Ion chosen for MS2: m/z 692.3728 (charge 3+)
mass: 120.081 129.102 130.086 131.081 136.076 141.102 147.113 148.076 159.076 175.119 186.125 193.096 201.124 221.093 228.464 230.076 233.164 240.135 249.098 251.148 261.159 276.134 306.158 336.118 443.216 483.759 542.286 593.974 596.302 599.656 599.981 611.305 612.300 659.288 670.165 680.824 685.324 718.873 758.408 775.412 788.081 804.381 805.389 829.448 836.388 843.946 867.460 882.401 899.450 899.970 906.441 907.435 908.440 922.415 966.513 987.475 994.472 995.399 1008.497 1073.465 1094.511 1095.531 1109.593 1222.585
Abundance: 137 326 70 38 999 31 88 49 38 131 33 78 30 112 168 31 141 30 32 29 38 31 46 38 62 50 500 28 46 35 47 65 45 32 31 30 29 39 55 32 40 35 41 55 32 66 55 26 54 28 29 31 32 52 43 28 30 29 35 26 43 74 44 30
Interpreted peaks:
147.113: y1
758.408: y7
829.448: y8
966.513: y9
483.759: y9++
1095.531: y10
718.873: y13++
775.412: y14++
843.946: y15++
261.159: b2
867.460: b7
1109.593: b9
129.102: y1-H2O
130.086: y1-NH3
596.302: y11-NH3++
899.450: y16-NH3++
233.164: a2
120.081: immonium F
Shortlist:
1. FIQHLDLIEHASTHTGKK 99%
Modifications: none | Elemental formula: C93H147N27O27 | Calculated mass: 2074.0960 Da | Matched intensity: 29% | Taxon: Homo sapiens | Order not fixed by the main ion series: F1-I2, D6-L7, S12-K17

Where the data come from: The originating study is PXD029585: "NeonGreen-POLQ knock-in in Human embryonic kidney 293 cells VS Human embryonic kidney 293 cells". The biological source of the sample is Homo sapiens. The sample: strain: HEK-293T; material: nuclear extract; extract: mNeonGreen-Trap immunoprecipitation. For digestion, trypsin was used. Mass spectrometer Orbitrap Exploris 480, fragmentation HCD.